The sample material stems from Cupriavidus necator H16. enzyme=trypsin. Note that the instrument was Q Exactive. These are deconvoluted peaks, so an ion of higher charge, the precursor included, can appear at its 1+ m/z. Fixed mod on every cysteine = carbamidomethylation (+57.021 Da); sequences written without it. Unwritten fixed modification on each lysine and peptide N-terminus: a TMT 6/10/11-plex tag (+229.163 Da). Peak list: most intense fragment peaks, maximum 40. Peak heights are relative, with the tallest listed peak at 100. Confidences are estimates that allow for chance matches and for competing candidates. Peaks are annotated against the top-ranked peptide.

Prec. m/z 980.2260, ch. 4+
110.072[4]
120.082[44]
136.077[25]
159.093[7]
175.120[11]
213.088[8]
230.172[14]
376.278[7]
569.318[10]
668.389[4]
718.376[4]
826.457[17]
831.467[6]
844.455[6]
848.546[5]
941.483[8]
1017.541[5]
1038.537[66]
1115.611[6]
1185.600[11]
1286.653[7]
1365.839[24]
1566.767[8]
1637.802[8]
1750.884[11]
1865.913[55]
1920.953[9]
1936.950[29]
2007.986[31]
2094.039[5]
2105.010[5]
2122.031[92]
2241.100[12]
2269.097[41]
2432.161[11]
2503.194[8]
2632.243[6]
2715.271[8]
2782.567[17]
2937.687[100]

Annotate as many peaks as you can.
y1 = 175.120; y5 = 569.318; y6 = 668.389; y8 = 826.457; y9 = 941.483; y10 = 1038.537; y11 = 1185.600; y12 = 1286.653; b4 = 718.376; b5 = 831.467; b6 = 1017.541; b10 = 1566.767; b11 = 1637.802; b12 = 1750.884; b13 = 1865.913; b14 = 1936.950; b15 = 2007.986; b16 = 2122.031; b17 = 2269.097; b18 = 2432.161; b19 = 2503.194; b20 = 2632.243; b16-NH3 = 2105.010; b21-H2O = 2715.271; a16 = 2094.039; a17 = 2241.100; internal PD = 213.088; imm(H) = 110.072; imm(F) = 120.082; imm(Y) = 136.077; imm(W) = 159.093; intact tag = 230.172

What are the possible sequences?
NTICLWYDRDALDAANFYAETFPDSAVSAVHR - confident, 99%

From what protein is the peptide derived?
3-Demethylubiquinone-9 3-methyltransferase (H16_A1649, Q0KB40), residues 5 to 36.

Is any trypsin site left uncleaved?
1 (after R9).

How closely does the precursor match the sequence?
The theoretical value, m/z 980.2243, yields a relative error of +1.7 ppm.